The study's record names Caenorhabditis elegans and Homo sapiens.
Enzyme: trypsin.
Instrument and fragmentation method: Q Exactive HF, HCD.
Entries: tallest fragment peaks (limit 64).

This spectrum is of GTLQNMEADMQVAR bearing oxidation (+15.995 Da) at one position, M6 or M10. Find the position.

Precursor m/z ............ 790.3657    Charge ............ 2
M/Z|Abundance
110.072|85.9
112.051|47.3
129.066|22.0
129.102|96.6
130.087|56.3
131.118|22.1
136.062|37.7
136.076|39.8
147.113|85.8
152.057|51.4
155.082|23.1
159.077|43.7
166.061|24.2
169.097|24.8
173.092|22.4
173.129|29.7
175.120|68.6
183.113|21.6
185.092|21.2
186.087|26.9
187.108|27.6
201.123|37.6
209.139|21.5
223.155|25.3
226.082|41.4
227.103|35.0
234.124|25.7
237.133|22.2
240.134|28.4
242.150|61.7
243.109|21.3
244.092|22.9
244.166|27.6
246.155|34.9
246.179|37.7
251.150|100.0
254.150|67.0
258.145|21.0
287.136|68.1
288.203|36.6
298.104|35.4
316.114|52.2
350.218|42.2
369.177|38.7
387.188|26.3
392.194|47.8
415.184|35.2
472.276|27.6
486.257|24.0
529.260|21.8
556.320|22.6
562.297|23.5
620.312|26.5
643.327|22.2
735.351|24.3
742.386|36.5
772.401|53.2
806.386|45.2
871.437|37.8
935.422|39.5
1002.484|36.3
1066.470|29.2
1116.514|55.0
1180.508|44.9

A modification at M10 accounts for y5 at 620.312, y7 at 806.386 and y8 at 935.422, whereas one at M6 does not. The modification resides on M10; written in full, GTLQNMEADM(+15.99)QVAR.

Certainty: 0.99
Ions assigned: 175.12 y1, 246.16 y2, 620.31 y5, 735.35 y6, 806.39 y7, 935.42 y8, 1066.47 y9, 1180.51 y10, 159.08 b2, 556.32 y5-CH4SO, 742.39 y7-CH4SO, 1116.51 y10-CH4SO, 254.15 b3-H2O, 244.17 a3